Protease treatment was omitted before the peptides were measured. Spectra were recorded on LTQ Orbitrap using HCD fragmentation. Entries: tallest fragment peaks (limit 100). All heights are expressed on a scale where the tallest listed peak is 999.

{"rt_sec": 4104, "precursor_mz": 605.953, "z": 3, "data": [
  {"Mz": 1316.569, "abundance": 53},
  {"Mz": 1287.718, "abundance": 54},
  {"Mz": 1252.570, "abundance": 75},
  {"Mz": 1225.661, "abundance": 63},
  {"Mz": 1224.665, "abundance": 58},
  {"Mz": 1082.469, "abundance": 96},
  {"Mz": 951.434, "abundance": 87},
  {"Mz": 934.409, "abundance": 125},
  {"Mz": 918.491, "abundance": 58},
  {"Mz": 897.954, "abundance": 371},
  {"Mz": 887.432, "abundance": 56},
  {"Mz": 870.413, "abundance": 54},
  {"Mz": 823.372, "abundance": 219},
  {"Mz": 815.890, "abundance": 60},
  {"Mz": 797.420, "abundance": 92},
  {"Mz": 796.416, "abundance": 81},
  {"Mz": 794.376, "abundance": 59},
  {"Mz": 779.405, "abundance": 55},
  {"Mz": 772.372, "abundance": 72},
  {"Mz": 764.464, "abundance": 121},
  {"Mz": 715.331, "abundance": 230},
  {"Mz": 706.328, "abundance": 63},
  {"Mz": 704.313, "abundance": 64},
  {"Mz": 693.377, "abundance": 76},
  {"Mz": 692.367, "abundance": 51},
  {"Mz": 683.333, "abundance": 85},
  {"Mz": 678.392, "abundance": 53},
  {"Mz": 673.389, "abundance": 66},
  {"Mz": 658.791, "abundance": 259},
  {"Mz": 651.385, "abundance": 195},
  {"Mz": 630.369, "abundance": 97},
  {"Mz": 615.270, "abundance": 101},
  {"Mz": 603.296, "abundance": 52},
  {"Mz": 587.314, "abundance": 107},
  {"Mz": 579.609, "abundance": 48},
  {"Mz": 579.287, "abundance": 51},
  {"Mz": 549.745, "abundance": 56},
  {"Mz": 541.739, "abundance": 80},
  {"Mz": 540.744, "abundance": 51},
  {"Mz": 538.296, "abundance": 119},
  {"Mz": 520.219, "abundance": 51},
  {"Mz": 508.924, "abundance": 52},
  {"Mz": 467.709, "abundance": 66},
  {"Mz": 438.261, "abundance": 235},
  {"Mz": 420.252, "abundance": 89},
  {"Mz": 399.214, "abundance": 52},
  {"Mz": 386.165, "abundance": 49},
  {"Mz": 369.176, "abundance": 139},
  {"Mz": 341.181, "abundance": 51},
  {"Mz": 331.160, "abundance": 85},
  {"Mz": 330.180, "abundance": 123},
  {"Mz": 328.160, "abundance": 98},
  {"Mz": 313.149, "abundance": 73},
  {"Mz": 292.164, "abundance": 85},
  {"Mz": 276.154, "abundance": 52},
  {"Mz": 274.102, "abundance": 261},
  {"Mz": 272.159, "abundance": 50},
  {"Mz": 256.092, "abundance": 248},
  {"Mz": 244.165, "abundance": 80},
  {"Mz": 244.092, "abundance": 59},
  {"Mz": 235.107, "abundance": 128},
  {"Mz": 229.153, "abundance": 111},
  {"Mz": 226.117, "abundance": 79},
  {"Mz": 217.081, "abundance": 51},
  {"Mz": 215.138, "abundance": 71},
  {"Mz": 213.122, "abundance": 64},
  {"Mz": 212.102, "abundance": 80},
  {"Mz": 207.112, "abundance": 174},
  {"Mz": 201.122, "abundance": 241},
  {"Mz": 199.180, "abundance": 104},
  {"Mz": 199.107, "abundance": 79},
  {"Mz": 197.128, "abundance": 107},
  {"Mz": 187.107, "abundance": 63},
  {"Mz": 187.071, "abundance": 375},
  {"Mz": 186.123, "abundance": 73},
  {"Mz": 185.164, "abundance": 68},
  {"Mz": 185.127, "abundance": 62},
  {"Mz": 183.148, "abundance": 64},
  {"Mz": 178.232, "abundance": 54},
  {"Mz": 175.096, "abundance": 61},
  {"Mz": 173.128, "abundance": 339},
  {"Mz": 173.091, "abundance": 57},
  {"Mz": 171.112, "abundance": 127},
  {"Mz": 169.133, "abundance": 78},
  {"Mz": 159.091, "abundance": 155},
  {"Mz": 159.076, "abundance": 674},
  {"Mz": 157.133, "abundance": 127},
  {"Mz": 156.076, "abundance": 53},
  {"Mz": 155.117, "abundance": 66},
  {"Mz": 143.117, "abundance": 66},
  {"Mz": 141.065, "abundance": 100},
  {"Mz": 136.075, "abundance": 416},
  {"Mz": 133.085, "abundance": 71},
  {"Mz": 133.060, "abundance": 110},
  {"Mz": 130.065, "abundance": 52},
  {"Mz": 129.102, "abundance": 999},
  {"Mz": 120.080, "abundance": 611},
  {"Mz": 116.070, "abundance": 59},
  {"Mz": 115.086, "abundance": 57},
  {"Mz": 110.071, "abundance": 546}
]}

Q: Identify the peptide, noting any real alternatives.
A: DASLLSFMQGYM(+15.99)KHAT
Conf.: 99%
Competing matches: none in contention

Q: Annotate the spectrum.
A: {"immonium H": 110.071, "immonium F": 120.080, "immonium Y": 136.075, "a2+": 159.076, "y2-H2O+": 173.091, "b2+": 187.071, "b3-H2O+": 256.092, "internal-ASL": 272.159, "b3+": 274.102, "y3+": 328.160, "b4-H2O+": 369.176, "y8-NH3++": 467.709, "y9++": 541.739, "y5+": 603.296, "y10++": 615.270, "y11++": 658.791, "y12-CH4SO++": 683.333, "y12-H2O++": 706.328, "y12++": 715.331, "y7+": 823.372, "y8-CH4SO+": 887.432, "y8-NH3+": 934.409, "y8+": 951.434, "y9+": 1082.469, "y11-CH4SO+": 1252.570, "y11+": 1316.569}

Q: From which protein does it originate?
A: Apolipoprotein C-III (APOC3, P02656), residues 25 to 40.

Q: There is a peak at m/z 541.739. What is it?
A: m/z 541.739 represents y9++, namely the last 9 residues (MQGYMKHAT), charge 2+.